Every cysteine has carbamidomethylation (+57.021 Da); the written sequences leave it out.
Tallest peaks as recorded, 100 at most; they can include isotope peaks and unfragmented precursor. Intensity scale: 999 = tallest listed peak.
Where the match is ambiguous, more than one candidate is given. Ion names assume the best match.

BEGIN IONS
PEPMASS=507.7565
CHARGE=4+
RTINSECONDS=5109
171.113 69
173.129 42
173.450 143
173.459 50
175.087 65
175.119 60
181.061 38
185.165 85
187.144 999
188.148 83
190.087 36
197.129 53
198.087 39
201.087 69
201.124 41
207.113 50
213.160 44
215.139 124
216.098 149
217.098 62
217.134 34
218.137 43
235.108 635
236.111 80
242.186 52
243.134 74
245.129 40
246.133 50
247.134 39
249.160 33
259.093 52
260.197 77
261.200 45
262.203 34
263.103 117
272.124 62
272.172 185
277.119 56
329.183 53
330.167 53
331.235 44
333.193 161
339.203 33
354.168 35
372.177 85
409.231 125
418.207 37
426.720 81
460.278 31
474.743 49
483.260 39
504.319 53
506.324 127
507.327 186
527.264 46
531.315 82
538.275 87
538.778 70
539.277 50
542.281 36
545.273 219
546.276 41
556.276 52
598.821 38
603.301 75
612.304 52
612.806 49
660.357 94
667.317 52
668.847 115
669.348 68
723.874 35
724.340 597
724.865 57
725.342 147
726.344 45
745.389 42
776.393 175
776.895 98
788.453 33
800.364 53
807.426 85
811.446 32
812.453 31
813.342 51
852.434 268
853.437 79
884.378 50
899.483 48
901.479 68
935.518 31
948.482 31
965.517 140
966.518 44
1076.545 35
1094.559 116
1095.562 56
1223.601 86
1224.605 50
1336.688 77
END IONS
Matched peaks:
175.12: y(1)
272.17: y(2)
409.23: y(3)
538.28: y(4)
667.32: y(5)
724.34: y(6)
852.43: y(7)
426.72: y(7)(2+)
965.52: y(8)
483.26: y(8)(2+)
1094.56: y(9)
1223.60: y(10)
612.30: y(10)(2+)
1336.69: y(11)
668.85: y(11)(2+)
776.39: y(13)(2+)
215.14: b(2)
330.17: b(3)
418.21: y(7)-NH3(2+)
1076.55: y(9)-H2O
603.30: y(10)-H2O(2+)
723.87: y(12)-H2O(2+)
197.13: b(2)-H2O
187.14: a(2)
198.09: internal SQ-H2O
207.11: internal FS-CO
216.10: internal SQ
217.10: internal FS-H2O
235.11: internal FS
242.19: internal LK
243.13: internal LE
259.09: internal EE
263.10: internal DF
329.18: internal SQL
354.17: internal LEE-H2O
372.18: internal LEE
188.15: a(2) M+1
236.11: internal FS M+1
539.28: y(4) M+1
612.81: y(10)(2+) M+1
669.35: y(11)(2+) M+1
725.34: y(6) M+1
726.34: y(6) M+2
776.90: y(13)(2+) M+1
853.44: y(7) M+1
966.52: y(8) M+1
1095.56: y(9) M+1
1224.61: y(10) M+1
Top hit: TIDFSQLEELKGEEHPR [99%]
PTMs: none; Elemental formula: C88H138N24O31; Monoisotopic mass: 2026.9960 Da; Precursor mass error: +0.4 ppm; Intensity explained: 65%; Backbone bonds with an ion: 14 of 16; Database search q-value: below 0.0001; Protein's organism: Fusobacterium nucleatum; Observed mass: 2026.997 Da; Residues the ladder does not order: T1-I2, S5-Q6

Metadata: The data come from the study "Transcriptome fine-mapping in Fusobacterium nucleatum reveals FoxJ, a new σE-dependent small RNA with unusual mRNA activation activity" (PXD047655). In terms of species, the sample is from Fusobacterium nucleatum subsp. nucleatum ATCC 23726. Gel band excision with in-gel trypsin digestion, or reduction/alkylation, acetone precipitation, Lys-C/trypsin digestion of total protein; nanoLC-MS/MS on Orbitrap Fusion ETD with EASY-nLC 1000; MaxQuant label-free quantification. Experimental condition: strain: ATCC 23726; material: cells; genome: NZ_CP028109.1. Peptides were produced with trypsin as the protease. For these measurements the instrument was Orbitrap Fusion and fragmentation was done by HCD.